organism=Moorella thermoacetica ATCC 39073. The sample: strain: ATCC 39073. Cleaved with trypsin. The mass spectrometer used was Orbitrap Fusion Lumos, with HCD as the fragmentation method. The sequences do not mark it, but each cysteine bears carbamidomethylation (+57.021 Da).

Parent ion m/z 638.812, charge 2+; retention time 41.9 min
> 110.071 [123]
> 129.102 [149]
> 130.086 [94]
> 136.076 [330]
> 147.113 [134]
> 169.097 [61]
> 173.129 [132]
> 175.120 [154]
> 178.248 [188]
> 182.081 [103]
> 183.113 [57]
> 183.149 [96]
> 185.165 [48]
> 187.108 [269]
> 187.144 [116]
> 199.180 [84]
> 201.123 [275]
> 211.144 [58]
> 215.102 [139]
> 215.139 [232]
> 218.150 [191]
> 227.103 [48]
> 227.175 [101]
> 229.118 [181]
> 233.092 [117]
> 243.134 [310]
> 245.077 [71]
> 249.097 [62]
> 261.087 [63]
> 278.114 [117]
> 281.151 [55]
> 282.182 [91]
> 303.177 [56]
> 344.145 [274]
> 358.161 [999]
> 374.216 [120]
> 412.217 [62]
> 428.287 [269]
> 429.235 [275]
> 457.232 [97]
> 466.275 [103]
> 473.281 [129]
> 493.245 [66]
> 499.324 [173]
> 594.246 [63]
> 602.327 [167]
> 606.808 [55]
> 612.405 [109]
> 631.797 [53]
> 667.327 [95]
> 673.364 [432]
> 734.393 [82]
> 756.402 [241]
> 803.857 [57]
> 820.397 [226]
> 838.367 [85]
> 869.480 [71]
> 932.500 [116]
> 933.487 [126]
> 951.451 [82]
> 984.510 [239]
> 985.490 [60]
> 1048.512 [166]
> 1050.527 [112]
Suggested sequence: VEDLM(+15.99)AEVAAGR, very high
Formula: C52H89N15O20S
Calculated mass: 1275.6129 Da
Matched intensity: 44%
Bonds covered: 9 of 11
Order taken from the database: V1-E2, A10-G11
Assigned peaks: 175.12 -> y1; 303.18 -> y3; 374.22 -> y4; 473.28 -> y5; 602.33 -> y6; 673.36 -> y7; 820.40 -> y8; 933.49 -> y9; 1048.51 -> y10; 229.12 -> b2; 344.15 -> b3; 457.23 -> b4; 756.40 -> y8-CH4SO; 869.48 -> y9-CH4SO; 984.51 -> y10-CH4SO; 201.12 -> a2; 429.24 -> a4; 358.16 -> internal EDL